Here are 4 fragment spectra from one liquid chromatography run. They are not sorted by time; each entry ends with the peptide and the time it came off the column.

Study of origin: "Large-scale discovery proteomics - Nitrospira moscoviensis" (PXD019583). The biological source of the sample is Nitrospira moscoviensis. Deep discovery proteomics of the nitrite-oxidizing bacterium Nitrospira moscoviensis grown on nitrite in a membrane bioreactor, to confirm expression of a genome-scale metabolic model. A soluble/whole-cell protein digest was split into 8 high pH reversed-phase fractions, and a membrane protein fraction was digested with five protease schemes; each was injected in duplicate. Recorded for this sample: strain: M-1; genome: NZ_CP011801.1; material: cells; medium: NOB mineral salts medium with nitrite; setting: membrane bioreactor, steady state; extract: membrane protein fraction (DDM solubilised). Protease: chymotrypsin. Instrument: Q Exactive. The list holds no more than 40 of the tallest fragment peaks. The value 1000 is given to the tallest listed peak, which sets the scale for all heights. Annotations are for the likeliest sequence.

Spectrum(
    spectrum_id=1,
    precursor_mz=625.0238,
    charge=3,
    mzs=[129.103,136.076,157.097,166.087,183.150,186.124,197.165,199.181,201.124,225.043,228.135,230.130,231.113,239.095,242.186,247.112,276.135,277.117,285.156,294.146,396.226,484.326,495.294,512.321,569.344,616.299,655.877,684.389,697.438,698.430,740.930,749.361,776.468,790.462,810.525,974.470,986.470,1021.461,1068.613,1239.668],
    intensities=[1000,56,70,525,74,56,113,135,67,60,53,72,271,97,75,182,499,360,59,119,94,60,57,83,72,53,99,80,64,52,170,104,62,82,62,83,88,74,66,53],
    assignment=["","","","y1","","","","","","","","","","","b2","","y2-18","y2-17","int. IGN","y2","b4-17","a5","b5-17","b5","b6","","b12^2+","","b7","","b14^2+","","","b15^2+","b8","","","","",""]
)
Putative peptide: KIGNVGKIKQEDIGVQF [secure]
Recorded at 21.3 min

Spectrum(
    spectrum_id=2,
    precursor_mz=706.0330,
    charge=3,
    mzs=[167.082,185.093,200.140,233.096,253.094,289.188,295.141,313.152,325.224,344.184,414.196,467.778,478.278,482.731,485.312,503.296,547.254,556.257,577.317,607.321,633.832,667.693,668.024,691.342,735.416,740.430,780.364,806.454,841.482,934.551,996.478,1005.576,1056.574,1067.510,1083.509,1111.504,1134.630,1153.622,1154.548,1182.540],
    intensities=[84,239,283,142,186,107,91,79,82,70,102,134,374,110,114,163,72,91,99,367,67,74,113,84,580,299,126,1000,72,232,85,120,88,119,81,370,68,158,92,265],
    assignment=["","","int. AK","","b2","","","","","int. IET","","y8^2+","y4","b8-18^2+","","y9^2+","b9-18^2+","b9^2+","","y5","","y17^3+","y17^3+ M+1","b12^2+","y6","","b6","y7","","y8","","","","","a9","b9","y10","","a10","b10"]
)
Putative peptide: DHERIETTEAKAKEVRGF [secure]
Recorded at 15.2 min

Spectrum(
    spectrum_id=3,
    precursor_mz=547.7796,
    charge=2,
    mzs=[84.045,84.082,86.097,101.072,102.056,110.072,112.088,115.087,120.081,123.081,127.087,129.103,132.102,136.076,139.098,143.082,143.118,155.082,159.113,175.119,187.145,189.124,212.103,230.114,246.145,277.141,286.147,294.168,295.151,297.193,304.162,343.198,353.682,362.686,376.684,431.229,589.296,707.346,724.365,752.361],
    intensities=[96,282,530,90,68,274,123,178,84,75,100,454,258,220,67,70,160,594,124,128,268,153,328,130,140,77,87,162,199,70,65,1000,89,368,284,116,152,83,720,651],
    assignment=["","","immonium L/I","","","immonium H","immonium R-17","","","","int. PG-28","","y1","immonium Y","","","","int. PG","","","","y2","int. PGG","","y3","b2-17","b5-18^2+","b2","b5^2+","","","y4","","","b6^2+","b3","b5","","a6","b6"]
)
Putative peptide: RHHTGYPGGL [secure]
Recorded at 9.9 min

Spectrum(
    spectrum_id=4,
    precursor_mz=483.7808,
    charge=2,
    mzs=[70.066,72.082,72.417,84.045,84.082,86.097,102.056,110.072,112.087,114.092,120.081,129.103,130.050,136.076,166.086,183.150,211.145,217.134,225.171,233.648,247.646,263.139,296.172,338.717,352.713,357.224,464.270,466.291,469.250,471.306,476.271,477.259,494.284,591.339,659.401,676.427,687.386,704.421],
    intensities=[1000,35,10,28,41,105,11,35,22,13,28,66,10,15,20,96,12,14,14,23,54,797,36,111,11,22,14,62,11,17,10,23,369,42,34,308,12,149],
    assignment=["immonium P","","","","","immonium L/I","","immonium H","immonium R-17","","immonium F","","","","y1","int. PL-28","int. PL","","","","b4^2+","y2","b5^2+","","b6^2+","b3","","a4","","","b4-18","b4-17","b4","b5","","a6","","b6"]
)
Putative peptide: RISHPLPF [secure]
Recorded at 17.0 min